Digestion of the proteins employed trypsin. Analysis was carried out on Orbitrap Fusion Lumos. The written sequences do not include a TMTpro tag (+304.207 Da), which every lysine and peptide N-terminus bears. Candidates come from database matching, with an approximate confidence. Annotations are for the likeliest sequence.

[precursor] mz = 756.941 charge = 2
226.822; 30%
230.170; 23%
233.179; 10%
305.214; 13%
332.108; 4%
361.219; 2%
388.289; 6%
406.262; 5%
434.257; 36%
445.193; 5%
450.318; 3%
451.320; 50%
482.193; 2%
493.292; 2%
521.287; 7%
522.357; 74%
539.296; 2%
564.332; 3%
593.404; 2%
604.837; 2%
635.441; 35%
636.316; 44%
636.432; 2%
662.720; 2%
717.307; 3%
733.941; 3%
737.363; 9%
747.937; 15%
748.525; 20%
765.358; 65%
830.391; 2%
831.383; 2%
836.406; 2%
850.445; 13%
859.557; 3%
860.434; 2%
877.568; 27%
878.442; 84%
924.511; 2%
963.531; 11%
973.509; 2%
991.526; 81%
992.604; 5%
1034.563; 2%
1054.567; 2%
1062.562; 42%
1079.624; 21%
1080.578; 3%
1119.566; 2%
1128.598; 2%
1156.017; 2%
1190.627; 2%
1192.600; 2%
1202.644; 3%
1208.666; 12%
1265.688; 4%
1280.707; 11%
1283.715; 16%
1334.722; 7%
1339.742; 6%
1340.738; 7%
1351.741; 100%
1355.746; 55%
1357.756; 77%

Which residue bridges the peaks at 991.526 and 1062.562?
The gap amounts to 71.036; the matching residue is alanine (A) at residue mass 71.037.

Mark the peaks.
y(1) +K	451.32
y(2) +A	522.36
y(3) +I	635.44
y(4) +L	748.53
y(5) +E	877.57
y(7) +SD	1079.62
b(1) +E	434.26
b(2) +S	521.29
b(3) +D	636.32
b(4) +E	765.36
b(5) +L	878.44
b(6) +I	991.53
b(7) +A	1062.56
y(5)-H2O	859.56
b(5)-H2O	860.43
b(6)-H2O	973.51
a(1)	406.26
a(2)	493.29
a(4)	737.36
a(5)	850.45
a(6)	963.53
a(7)	1034.56
p-H2O++	747.94
internal-SDE	332.11
internal-SDEL	445.19
intact tag	305.21

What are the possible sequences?
1. ESDELIAK, very high, 99%

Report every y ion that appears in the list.
y1, y2, y3, y4, y5 and y7.

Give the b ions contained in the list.
b1, b2, b3, b4, b5, b6 and b7.